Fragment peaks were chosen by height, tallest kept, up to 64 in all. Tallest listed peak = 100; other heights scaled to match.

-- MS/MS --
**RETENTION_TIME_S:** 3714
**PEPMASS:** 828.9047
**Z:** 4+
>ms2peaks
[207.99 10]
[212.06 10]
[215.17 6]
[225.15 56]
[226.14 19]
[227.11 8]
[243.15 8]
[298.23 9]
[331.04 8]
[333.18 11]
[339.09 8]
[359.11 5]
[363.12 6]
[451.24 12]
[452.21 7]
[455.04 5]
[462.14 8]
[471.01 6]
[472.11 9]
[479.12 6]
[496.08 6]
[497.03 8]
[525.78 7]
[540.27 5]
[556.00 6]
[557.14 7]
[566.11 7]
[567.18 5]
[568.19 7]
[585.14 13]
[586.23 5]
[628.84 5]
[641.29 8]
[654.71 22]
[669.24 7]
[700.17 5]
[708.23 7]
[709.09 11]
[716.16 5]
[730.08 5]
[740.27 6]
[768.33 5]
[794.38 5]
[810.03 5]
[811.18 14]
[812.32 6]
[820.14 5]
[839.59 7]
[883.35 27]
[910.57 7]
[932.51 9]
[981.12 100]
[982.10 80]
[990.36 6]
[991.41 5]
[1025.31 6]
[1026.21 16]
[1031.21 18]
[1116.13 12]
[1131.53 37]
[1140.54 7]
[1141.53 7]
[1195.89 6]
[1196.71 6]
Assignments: 451.24 = y3; 566.11 = y4; 932.51 = y15^2+; 981.12 = y16^2+; 654.71 = y16^3+; 243.15 = b2; 472.11 = b4; 585.14 = b5; 1140.54 = b10; 225.15 = b2-H2O; 339.09 = b3-H2O; 568.19 = b5-NH3; 215.17 = a2; 586.23 = b5 isotope
Ranking:
* LENDLPQLC[+57.0215]GLVPVSFDFSTNREDDYLR (99%)
Mods: carbamidomethylation on C9; Intensity explained: 35%; Cleavages seen: 8 of 27; Species: Bacillus subtilis; Order not shown by the fragments: L1-E2, N3-D4, P6-G10, L11-V12, V14-D24, Y26-R28

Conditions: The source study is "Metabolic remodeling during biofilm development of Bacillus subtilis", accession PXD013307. Sample species: Bacillus subtilis subsp. subtilis NCIB 3610 = ATCC 6051 = DSM 10. Digestion enzyme: trypsin. Tandem mass spectra were obtained by HCD. Fragments were measured at unit resolution, so match them within 0.5 m/z.